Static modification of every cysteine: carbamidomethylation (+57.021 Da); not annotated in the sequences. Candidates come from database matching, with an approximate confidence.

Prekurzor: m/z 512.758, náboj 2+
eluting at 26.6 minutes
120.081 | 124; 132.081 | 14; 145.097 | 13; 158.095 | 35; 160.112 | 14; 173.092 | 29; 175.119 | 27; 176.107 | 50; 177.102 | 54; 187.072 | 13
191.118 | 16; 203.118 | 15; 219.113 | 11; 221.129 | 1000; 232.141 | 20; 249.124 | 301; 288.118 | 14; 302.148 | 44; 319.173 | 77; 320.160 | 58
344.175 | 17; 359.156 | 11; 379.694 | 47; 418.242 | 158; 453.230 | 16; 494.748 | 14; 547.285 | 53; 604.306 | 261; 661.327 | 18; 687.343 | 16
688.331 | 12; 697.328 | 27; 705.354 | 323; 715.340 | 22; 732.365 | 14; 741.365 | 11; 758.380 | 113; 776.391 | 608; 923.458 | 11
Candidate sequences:
1. TFATGEVSGR - confident
Modifications: none | Formula: C43H69N13O16 | Monoisotopic mass: 1023.4985 Da | Explained intensity: 93% | Bond coverage: 9 of 9 | Neutral mass: 1023.501 Da | Stretches of unproven order: none
Peak assignments:
- 221.129: a(2)+
- 776.391: y(8)+
- 705.354: y(7)+
- 249.124: b(2)+
- 604.306: y(6)+
- 418.242: y(4)+
- 120.081: imm. F
- 758.380: y(8)-H2O+
- 319.173: y(3)+
- 320.160: b(3)+
- 547.285: y(5)+
- 379.694: y(8)-H2O++
- 302.148: b(3)-H2O+
- 158.095: y(1)-NH3+
- 173.092: int AT
- 175.119: y(1)+
- 232.141: y(2)+
- 344.175: y(7)-H2O++
- 687.343: y(7)-H2O+
- 191.118: int FA-CO
- 453.230: y(9)-H2O++
- 288.118: int TGE
- 187.072: int GE
- 145.097: int AT-CO
- 688.331: b(7)-H2O+
- 923.458: y(9)+
- 219.113: int FA
- 359.156: int ATGE

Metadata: Taxonomy: Homo sapiens. Fragmentation | HCD.